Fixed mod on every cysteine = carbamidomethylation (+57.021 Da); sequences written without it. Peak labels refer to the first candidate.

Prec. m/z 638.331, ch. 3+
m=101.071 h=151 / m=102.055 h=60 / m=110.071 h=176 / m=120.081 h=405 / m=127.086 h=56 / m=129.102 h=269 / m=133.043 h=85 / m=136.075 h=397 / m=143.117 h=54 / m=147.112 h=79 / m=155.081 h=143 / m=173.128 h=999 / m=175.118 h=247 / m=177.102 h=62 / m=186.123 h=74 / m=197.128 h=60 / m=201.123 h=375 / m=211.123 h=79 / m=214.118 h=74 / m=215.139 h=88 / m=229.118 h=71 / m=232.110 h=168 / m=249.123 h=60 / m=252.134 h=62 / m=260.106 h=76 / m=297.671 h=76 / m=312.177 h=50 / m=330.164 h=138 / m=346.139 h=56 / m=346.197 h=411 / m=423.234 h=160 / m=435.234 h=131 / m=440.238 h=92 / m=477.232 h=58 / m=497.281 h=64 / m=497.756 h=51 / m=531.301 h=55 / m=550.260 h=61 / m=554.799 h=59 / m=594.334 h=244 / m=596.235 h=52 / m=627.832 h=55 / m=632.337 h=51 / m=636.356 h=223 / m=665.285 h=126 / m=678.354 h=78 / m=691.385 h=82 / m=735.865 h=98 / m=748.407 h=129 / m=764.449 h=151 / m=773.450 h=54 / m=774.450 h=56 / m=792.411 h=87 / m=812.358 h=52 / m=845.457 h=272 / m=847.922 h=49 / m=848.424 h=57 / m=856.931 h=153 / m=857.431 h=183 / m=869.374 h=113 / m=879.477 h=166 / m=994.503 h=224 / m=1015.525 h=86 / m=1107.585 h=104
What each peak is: 175.12 is y1, 312.18 is y2, 440.24 is y3, 636.36 is y5, 764.45 is y6, 879.48 is y7, 994.50 is y8, 497.76 is y8^2, 1107.59 is y9, 627.83 is y10^2, 678.35 is y11^2, 735.87 is y12^2, 792.41 is y13^2, 856.93 is y14^2, 201.12 is b2, 330.16 is b3, 847.92 is y14-H2O^2, 848.42 is y14-NH3^2, 173.13 is a2, 197.13 is int PV, 229.12 is int VE, 249.12 is int TF, 477.23 is int LDTF, 101.07 is immonium Q, 102.06 is immonium E, 110.07 is immonium H, 120.08 is immonium F, 857.43 is y14^2 M+1
Candidate sequences:
1) TVELDTFLN(deam)DKPVQHR, 0.99
PTMs: deamidation on N9
Elemental formula: C84H133N23O28
Intensity explained: 53%
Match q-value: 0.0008
Observed mass: 1911.971 Da

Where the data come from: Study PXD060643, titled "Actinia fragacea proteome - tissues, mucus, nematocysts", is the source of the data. Species sampled: Actinia fragacea. The sample: material: nematocysts; extract: SDT buffer protein extract, trypsin digest. Enzyme: trypsin. Measurements were performed with Q Exactive HF as the instrument.